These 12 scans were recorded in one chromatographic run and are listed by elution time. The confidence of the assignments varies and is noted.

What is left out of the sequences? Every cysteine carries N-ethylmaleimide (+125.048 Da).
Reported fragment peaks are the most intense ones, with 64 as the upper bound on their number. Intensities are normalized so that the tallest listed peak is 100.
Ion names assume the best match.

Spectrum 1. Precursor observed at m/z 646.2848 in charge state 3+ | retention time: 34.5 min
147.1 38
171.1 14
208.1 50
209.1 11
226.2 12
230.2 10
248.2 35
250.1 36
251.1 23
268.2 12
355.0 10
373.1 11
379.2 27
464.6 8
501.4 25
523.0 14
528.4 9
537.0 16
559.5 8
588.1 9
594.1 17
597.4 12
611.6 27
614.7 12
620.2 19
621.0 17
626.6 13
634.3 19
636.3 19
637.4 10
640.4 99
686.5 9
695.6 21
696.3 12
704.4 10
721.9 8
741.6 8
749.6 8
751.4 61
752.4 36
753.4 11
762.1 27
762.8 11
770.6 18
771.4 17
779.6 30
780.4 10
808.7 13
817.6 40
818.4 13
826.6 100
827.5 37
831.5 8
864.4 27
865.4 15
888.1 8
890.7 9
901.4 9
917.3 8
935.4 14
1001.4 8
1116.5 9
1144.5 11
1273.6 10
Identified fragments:
  147.1 y1
  248.2 y2
  379.2 y3
  636.3 y6
  751.4 y7
  864.4 y8
  1001.4 y9
  501.4 y9^2
  1116.5 y10
  373.1 y10^3
  704.4 y12^2
  762.1 y13^2
  826.6 y14^2
  890.7 y15^2
  208.1 b3^2
  230.2 y2-H2O
  268.2 b2-H2O
  528.4 b8-H2O^2
  594.1 b9^2 or y15^3
  637.4 y6 isotope
  752.4 y7 isotope
  865.4 y8 isotope
Likeliest peptide: (carb)-NKEDQYDHLDAADMTK
Confidence: fairly confident
Other possibilities: none
Backbone bonds with an ion: 12 of 15
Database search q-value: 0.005
Protein match: Heat shock 70 kDa protein 4 (HSPA4, P34932)
Location: 718-733
Species: Homo sapiens
Neutral mass: 1935.833 Da

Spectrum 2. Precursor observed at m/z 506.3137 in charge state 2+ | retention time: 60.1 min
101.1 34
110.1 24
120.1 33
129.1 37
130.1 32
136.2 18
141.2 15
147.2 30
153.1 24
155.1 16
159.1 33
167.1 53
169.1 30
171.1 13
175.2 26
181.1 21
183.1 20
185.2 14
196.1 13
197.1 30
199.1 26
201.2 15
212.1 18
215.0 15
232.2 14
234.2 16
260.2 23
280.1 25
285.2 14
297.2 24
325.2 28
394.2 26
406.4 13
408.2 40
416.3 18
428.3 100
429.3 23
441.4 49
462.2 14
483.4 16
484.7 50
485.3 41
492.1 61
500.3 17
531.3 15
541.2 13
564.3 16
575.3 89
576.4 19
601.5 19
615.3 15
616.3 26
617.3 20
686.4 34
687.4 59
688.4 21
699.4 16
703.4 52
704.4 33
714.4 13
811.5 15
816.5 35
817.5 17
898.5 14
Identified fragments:
  147.2 y1
  260.2 y2
  416.3 y4
  616.3 y6
  687.4 y7
  408.2 y8^2
  197.1 b2
  325.2 b3
  483.4 b5
  129.1 y1-H2O
  169.1 a2
  297.2 a3
  688.4 y7 isotope
Likeliest peptide: (+26)-LGQASLGVIK
Confidence: leaning
Other possibilities: none
Neutral mass: 1010.613 Da

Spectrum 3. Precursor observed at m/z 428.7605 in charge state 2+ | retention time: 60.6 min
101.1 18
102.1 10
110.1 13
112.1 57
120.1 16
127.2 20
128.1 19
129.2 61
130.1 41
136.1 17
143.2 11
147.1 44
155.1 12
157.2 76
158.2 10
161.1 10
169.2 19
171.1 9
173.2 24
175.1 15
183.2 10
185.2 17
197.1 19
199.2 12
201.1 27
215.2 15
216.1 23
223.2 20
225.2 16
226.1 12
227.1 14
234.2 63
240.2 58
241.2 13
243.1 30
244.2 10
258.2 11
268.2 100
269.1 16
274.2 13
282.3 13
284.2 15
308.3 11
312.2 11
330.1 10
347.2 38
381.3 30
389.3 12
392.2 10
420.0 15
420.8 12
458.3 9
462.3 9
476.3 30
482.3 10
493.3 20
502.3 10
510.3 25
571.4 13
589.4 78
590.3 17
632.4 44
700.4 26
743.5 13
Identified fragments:
  147.1 y1
  234.2 y2
  347.2 y3
  476.3 y4
  589.4 y5
  268.2 b2
  381.3 b3
  510.3 b4
  129.2 y1-H2O
  216.1 y2-H2O
  458.3 y4-H2O
  571.4 y5-H2O
  493.3 b4-NH3
  143.2 a1
  240.2 a2
  420.0 prec-H2O^2
  590.3 y5 isotope
Likeliest peptide: K(ac)PLELSK
Confidence: tentative
Other possibilities: (ac)-KPLELSK [doubtful]
Protein match: Filamin-A-interacting protein 1 (Filip1, Q9CS72)
Location: 71-77
Species: Mus musculus
Neutral mass: 855.506 Da

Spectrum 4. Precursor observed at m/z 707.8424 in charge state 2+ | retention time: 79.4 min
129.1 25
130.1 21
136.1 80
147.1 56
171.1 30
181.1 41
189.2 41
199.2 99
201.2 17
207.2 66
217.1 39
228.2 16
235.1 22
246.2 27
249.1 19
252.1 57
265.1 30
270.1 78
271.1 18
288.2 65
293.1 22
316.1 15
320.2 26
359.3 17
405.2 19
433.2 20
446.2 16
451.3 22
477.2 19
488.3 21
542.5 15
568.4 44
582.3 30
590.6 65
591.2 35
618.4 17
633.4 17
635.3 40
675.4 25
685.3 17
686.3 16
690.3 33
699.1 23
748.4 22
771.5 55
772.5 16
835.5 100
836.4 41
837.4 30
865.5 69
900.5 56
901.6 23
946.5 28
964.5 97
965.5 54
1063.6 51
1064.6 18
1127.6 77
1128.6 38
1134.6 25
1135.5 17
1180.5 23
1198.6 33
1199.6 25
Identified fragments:
  147.1 y1
  246.2 y2
  359.3 y3
  488.3 y4
  635.3 y5
  748.4 y6
  835.5 y7
  964.5 y8
  1127.6 y9
  1198.6 y10
  217.1 b2
  288.2 b3
  451.3 b4
  129.1 y1-H2O
  228.2 y2-H2O
  618.4 y5-NH3
  946.5 y8-H2O
  199.2 b2-H2O
  270.1 b3-H2O
  433.2 b4-H2O
  189.2 a2
  699.1 prec-H2O^2
  136.1 imm(Y)
  836.4 y7 isotope
  965.5 y8 isotope
  1128.6 y9 isotope
  1199.6 y10 isotope
Likeliest peptide: (ac)-SSAYESLM(ox)EIVK
Confidence: leaning
Other possibilities: none
Neutral mass: 1413.670 Da

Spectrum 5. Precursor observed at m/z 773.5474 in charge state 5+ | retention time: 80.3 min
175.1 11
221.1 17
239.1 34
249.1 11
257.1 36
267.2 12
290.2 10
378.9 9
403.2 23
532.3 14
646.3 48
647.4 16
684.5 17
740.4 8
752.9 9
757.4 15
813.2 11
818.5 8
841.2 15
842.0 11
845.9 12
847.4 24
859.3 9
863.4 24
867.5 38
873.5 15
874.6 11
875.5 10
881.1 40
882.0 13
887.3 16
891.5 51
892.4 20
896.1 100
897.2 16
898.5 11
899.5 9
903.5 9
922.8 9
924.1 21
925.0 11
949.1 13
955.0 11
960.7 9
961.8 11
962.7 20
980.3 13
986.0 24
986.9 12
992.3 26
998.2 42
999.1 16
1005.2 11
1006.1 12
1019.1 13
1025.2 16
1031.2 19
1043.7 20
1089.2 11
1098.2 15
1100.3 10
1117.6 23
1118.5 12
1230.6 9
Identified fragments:
  175.1 y1
  290.2 y2
  403.2 y3
  532.3 y4
  646.3 y5
  873.5 y7
  1117.6 y9
  1230.6 y10
  684.5 y11^2
  1098.2 y18^2
  881.1 y22^3
  924.1 y23^3
  986.0 y25^3
  980.3 b9
  998.2 b26^3
  757.4 y6-NH3
  1019.1 b18-H2O^2
  257.1 a2
  841.2 y14^2 or y21-H2O^3
  955.0 b17-H2O^2 or b25^3
  647.4 y5 isotope
  1118.5 y9 isotope
Likeliest peptide: (ac)-ELNSNHDGADETSEKEQQEAIEHIDEVQNEIDR
Confidence: leaning
Other possibilities: none
Neutral mass: 3862.701 Da

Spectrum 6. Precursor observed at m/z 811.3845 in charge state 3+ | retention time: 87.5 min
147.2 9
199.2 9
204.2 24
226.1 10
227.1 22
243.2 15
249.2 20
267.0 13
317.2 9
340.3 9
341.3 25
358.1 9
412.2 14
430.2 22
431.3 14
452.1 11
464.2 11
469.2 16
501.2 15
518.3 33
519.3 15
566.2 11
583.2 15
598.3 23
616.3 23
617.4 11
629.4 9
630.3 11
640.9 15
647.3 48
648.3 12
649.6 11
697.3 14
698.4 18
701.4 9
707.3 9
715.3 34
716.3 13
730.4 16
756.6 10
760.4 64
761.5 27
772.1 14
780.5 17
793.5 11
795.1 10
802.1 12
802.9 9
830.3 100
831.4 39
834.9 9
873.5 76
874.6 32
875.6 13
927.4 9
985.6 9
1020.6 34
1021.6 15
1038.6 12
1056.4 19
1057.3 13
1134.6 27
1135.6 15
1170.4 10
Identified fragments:
  147.2 y1
  204.2 y2
  317.2 y3
  431.3 y4
  518.3 y5
  647.3 y6
  760.4 y7
  873.5 y8
  1020.6 y9
  1134.6 y10
  802.1 y14^2
  267.0 b2
  430.2 b3
  501.2 b4
  616.3 b5
  715.3 b6
  358.1 b6^2
  830.3 b7
  927.4 b8
  464.2 b8^2
  1056.4 b9
  1170.4 b10
  780.5 b13^2
  630.3 y6-NH3
  249.2 b2-H2O
  412.2 b3-H2O
  697.3 b6-H2O
  640.9 b11-H2O^2
  519.3 y5 isotope
  617.4 b5 isotope
  648.3 y6 isotope
  716.3 b6 isotope
  761.5 y7 isotope
  831.4 b7 isotope
  874.6 y8 isotope
  1021.6 y9 isotope
  1057.3 b9 isotope
  1135.6 y10 isotope
Likeliest peptide: (ac)-SHYADVDPENQNFLLESNLGK
Confidence: fairly confident
Other possibilities: none
Backbone bonds with an ion: 19 of 20
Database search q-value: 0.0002
Neutral mass: 2431.132 Da

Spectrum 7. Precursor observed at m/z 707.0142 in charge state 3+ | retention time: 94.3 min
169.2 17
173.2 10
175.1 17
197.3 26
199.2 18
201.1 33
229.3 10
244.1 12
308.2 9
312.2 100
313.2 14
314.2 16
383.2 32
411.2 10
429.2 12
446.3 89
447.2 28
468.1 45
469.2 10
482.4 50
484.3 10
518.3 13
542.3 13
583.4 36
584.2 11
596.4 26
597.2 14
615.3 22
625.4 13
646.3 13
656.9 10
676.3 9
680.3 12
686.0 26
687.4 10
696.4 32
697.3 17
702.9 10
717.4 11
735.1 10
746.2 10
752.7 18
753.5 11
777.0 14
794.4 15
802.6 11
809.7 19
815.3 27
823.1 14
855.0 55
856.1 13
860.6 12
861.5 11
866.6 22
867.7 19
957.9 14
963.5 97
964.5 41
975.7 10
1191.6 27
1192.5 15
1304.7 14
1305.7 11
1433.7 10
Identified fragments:
  175.1 y1
  446.3 y4
  583.4 y5
  696.4 y6
  809.7 y7
  866.6 y8
  963.5 y9
  482.4 y9^2
  1191.6 y10
  596.4 y10^2
  1304.7 y11
  1433.7 y12
  717.4 y12^2
  855.0 y15^2
  197.3 b2
  312.2 b3
  411.2 b4
  468.1 b5
  615.3 b6
  815.3 b8
  244.1 y2-H2O
  429.2 y4-NH3
  169.2 a2
  383.2 a4
  447.2 y4 isotope
  469.2 b5 isotope
  584.2 y5 isotope
  697.3 y6 isotope
  964.5 y9 isotope
  1192.5 y10 isotope
  1305.7 y11 isotope
Likeliest peptide: (+26)-LGDVGM(ox)AELCPGLLHPSSR
Confidence: fairly confident
Other possibilities: none
Backbone bonds with an ion: 15 of 18
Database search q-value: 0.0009
Protein match: Ribonuclease inhibitor (RNH1, P13489)
Location: 239-257
Species: Homo sapiens
Neutral mass: 2118.021 Da

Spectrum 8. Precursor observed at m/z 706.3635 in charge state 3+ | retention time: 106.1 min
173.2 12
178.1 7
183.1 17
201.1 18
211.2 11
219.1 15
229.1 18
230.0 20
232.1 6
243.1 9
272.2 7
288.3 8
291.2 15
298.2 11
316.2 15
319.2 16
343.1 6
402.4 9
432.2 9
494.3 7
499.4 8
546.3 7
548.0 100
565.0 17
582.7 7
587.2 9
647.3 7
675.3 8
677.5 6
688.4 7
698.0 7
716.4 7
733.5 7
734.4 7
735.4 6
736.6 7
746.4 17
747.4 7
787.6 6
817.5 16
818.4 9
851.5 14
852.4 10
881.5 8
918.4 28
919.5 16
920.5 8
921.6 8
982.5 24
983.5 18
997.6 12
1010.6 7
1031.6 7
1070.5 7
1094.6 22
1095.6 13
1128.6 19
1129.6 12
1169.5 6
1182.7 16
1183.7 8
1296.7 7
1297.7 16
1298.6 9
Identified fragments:
  288.3 y2
  546.3 y4
  675.3 y5
  746.4 y6
  817.5 y7
  1031.6 y9
  1128.6 y10
  565.0 y10^2
  1296.7 y12
  319.2 b2
  432.2 b3
  647.3 b5
  734.4 b6
  716.4 b6-H2O
  677.5 b13-H2O^2
  178.1 a1
  291.2 a2
  918.4 y8 or b8
  747.4 y6 isotope
  818.4 y7 isotope
  1129.6 y10 isotope
Likeliest peptide: (ac)-YLLSQSSPAPLTAAEEELR
Confidence: fairly confident
Other possibilities: none
Backbone bonds with an ion: 12 of 18
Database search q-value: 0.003
Neutral mass: 2116.069 Da

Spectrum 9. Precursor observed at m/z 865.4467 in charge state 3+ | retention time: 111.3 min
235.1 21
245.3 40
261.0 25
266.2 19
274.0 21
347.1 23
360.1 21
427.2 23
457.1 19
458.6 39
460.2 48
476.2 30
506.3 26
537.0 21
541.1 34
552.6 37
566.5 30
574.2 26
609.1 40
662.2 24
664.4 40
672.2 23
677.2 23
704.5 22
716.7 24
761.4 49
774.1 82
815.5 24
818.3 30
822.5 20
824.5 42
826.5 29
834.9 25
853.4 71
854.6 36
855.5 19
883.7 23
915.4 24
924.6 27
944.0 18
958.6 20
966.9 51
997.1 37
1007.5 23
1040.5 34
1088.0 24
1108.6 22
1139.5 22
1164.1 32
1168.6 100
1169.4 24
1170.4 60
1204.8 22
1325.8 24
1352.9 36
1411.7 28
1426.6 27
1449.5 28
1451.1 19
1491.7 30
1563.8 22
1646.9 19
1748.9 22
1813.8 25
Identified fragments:
  506.3 y4
  664.4 y6
  761.4 y7
  924.6 y8
  1168.6 y10
  1352.9 y12
  677.2 y12^2
  774.1 y14^2
  822.5 y15^2
  476.2 b8^2
  1426.6 b13
  716.7 y13-H2O^2
  826.5 a7
  1169.4 y10 isotope
Likeliest peptide: (carb)-QSHTLPFPPPPALPFYPASAYPR
Confidence: doubtful
Other possibilities: none
Neutral mass: 2593.318 Da

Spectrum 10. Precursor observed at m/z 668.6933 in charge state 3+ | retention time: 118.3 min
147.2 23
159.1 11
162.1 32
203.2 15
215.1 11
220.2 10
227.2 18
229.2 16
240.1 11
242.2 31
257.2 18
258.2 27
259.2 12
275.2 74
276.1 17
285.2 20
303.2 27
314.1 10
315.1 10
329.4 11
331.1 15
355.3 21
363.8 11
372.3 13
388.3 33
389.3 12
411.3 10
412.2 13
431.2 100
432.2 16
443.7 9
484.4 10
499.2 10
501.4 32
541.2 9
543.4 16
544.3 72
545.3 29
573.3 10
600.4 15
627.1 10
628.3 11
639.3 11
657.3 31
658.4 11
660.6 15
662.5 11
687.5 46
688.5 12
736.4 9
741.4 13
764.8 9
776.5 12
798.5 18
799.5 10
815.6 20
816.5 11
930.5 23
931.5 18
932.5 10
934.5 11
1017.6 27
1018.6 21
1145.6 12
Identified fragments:
  147.2 y1
  275.2 y2
  388.3 y3
  501.4 y4
  600.4 y5
  687.5 y6
  815.6 y7
  1017.6 y9
  1145.6 y10
  573.3 y10^2
  303.2 b2
  431.2 b3
  544.3 b4
  657.3 b5
  257.2 y2-H2O
  258.2 y2-NH3
  484.4 y4-NH3
  798.5 y7-NH3
  285.2 b2-H2O
  162.1 a1
  389.3 y3 isotope
  432.2 b3 isotope
  545.3 b4 isotope
  658.4 b5 isotope
  688.5 y6 isotope
  799.5 y7-NH3 isotope
  816.5 y7 isotope
  1018.6 y9 isotope
Likeliest peptide: (ac)-FIQLLSDQSDQSVLIQK
Confidence: fairly confident
Other possibilities: none
Backbone bonds with an ion: 13 of 16
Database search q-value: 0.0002
Neutral mass: 2003.058 Da

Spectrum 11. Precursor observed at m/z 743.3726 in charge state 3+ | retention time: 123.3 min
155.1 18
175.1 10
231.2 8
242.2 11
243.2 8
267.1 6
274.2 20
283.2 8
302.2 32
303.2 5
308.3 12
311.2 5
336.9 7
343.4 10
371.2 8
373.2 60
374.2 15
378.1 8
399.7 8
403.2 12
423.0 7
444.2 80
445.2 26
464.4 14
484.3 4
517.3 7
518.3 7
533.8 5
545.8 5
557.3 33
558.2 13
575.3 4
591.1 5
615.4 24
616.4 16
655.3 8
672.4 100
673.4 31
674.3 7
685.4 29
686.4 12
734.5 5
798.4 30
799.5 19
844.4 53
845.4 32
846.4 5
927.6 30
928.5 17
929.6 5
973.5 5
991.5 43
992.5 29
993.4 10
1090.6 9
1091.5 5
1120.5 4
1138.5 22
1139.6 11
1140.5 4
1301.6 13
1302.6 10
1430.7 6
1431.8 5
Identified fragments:
  175.1 y1
  274.2 y2
  403.2 y3
  518.3 y4
  615.4 y5
  308.3 y5^2
  672.4 y6
  336.9 y6^2
  844.4 y8
  991.5 y9
  1138.5 y10
  1301.6 y11
  1430.7 y12
  155.1 b2
  302.2 b3
  373.2 b4
  444.2 b5
  557.3 b6
  685.4 b7
  343.4 b7^2
  798.4 b8
  927.6 b9
  464.4 b9^2
  1090.6 b10
  545.8 b10^2
  655.3 y6-NH3
  973.5 y9-H2O
  1120.5 y10-H2O
  734.5 b13-H2O^2
  374.2 b4 isotope
  445.2 b5 isotope
  558.2 b6 isotope
  673.4 y6 isotope
  686.4 b7 isotope
  799.5 b8 isotope
  845.4 y8 isotope
  992.5 y9 isotope
  1091.5 b10 isotope
  1139.6 y10 isotope
  1302.6 y11 isotope
  1431.8 y12 isotope
Likeliest peptide: (+26)-AGFAALQLEYFFTAGPDEVR
Confidence: fairly confident
Other possibilities: none
Backbone bonds with an ion: 17 of 19
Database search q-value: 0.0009
Neutral mass: 2227.096 Da

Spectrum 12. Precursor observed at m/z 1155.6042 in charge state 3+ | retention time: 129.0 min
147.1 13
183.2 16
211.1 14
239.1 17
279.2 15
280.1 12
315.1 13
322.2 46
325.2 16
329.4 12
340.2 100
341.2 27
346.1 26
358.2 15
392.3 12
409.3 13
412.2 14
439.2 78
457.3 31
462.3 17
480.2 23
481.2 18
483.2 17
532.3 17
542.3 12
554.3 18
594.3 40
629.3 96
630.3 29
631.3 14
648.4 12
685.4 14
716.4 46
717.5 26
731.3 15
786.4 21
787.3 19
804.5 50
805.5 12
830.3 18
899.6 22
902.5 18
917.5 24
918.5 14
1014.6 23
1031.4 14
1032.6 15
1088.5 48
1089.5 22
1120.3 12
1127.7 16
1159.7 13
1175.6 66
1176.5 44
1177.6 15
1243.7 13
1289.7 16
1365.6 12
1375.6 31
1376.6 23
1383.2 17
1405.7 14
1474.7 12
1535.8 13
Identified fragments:
  147.1 y1
  346.1 y3
  532.3 y4
  629.3 y5
  716.4 y6
  902.5 y7
  1031.4 y8
  1088.5 y9
  1175.6 y10
  1375.6 y12
  1474.7 y13
  1159.7 y20^2
  358.2 b3
  457.3 b4
  554.3 b5
  239.1 b2-H2O
  340.2 b3-H2O
  439.2 b4-H2O
  1243.7 b12-NH3
  630.3 y5 isotope
  717.5 y6 isotope
  1089.5 y9 isotope
  1176.5 y10 isotope
  1376.6 y12 isotope
Likeliest peptide: (ac)-ITTVPLPTAPNIPIIDYEVSISGEWSPWQAK
Confidence: fairly confident
Other possibilities: none
Backbone bonds with an ion: 15 of 30
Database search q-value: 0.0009
Protein match: Cytoplasmic dynein 1 heavy chain 1 (DYNC1H1, Q14204)
Location: 2521-2551
Species: Homo sapiens
Neutral mass: 3463.791 Da

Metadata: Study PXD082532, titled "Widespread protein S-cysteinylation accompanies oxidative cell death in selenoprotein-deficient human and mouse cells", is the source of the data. Species in the dataset: Homo sapiens and Mus musculus. Sample details: extract: in-gel tryptic digest. Peptides were generated by digestion with trypsin. Which instrument and fragmentation? Orbitrap Fusion Lumos and HCD. Fragment tolerance: 0.5 m/z.